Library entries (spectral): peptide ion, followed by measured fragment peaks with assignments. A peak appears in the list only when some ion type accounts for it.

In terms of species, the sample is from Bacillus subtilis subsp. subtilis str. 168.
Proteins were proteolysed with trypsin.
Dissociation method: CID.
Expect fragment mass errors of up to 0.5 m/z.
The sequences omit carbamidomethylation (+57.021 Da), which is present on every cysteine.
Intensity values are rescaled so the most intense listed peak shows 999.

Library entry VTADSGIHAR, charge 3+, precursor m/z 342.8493
173.08	76	a2
201.03	109	b2
320.74	122	y6(2+)
378.38	31	y7(2+)
404.76	24	y8-H2O(2+)
413.82	999	y8(2+)
464.37	442	y9(2+)
Match confidence: firm, 99%

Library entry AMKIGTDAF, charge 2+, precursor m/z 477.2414
165.99	150	y1
175.08	138	a2
203.08	100	b2
237.11	46	y2
331.18	55	b3
441.87	130	y8(2+)
444.25	139	b4
453.26	71	y4
468.22	359	parent-H2O(2+)
492.14	65	y5-H2O
510.29	109	y5
623.24	361	y6
717.40	105	b7
751.43	999	y7
788.43	449	b8
Match confidence: firm, 99%

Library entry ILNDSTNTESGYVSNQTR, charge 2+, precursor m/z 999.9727
404.33	87	y3
518.40	169	y4
519.38	67	y4 iso1
605.38	999	y5
606.44	317	y5 iso1
626.36	74	b6-H2O
704.45	713	y6
705.50	268	y6 iso1
741.43	75	b7-NH3
758.61	78	b7
842.52	109	b8-NH3
867.60	183	y7
868.55	95	y7 iso1
887.12	499	y16(2+)
924.54	509	y8
925.66	241	y8 iso1
943.72	72	y17(2+)
970.61	172	b9-H2O
971.49	190	b9-NH3
1011.65	590	y9
1012.58	358	y9 iso1
1058.62	86	b10-NH3
1140.66	457	y10
1141.69	118	y10 iso1
1241.68	472	y11
1242.76	224	y11 iso1
1278.68	205	b12-NH3
1279.78	66	b12-NH3 iso1
1295.81	171	b12
1296.78	70	b12 iso1
1337.71	66	y12-H2O
1338.78	86	y12-NH3
1339.68	75	y12-NH3 iso1
1355.81	354	y12
1356.75	175	y12 iso1
1376.74	228	b13-H2O
1377.72	369	b13-NH3
1378.69	177	b13-NH3 iso1
1394.78	361	b13
1395.72	157	b13 iso1
1456.86	258	y13
1543.76	154	y14
1544.92	64	y14 iso1
Match confidence: firm, 99%

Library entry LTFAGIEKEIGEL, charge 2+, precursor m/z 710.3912
243.26	62	y2-H2O
300.19	55	y3-H2O
318.24	62	y3
344.22	110	b3-H2O
431.32	69	y4
433.25	62	b4
472.39	59	b5-H2O
490.33	80	b5
575.53	61	a6
603.48	510	b6
644.91	860	b12(2+) or y12-H2O(2+)
653.93	81	y12(2+)
688.47	221	y6
732.53	130	b7
799.59	113	y7-H2O
817.46	535	y7
930.66	118	y8
987.65	553	y9
989.68	236	b9
1058.67	147	y10
1074.81	48	a10
1102.69	999	b10
1103.76	49	b10 iso1
1159.75	255	b11
1205.79	132	y11
1288.80	122	b12
Match confidence: firm, 99%

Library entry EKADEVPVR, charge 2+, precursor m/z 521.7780
240.15	59	b2-H2O
258.17	25	b2
371.27	144	y3
426.31	29	b4-H2O
457.28	66	y8(2+)
470.26	88	y4
512.93	999	parent-H2O(2+)
599.42	59	y5
600.50	14	y5 iso1
654.33	49	b6-H2O
714.45	71	y6
785.47	178	y7
786.49	40	y7 iso1
Match confidence: firm, 99%